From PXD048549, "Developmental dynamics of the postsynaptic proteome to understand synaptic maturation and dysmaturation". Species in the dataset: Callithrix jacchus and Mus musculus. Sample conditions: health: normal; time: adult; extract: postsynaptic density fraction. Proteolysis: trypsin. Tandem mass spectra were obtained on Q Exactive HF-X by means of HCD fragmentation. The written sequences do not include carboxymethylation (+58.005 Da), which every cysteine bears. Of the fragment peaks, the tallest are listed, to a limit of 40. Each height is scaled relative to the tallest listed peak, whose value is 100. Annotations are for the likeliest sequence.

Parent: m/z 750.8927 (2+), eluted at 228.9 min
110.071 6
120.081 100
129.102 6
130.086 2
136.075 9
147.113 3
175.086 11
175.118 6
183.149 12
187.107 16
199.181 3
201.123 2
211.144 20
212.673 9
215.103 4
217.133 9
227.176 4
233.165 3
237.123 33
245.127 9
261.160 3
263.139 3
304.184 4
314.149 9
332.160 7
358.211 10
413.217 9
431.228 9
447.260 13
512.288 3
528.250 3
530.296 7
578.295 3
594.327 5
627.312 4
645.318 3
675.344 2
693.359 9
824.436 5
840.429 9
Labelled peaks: imm. F (120.08) | y2 (237.12) | int PL (211.14) | a2 (187.11) | y4 (447.26) | int PL-CO (183.15) | int FPL (358.21) | int PF (245.13) | int PF-CO (217.13) | imm. Y (136.08) | int PFS-H2O (314.15) | int VPFS (431.23) | int PFSVVY (693.36) | int PFSVV (530.30) | int PFS (332.16) | y5 (594.33) | b2 (215.10) | b6-H2O (627.31) | b6 (645.32) | int LF (261.16) | int VY (263.14) | int LF-CO (233.17)
Match: DVPFSVVYFPLFA, 85%
PTMs: none
Elemental formula: C77H105N13O18
Calculated monoisotopic mass: 1499.7701 Da
Share of listed intensity explained: 77%
Bonds covered: 5 of 12
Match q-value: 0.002
Source protein: Mitochondrial glutamate carrier 1 (SLC25A22, U3EZP8)
Residues: 197-209
Species: Callithrix jacchus
Specificity: one end was not made by the enzyme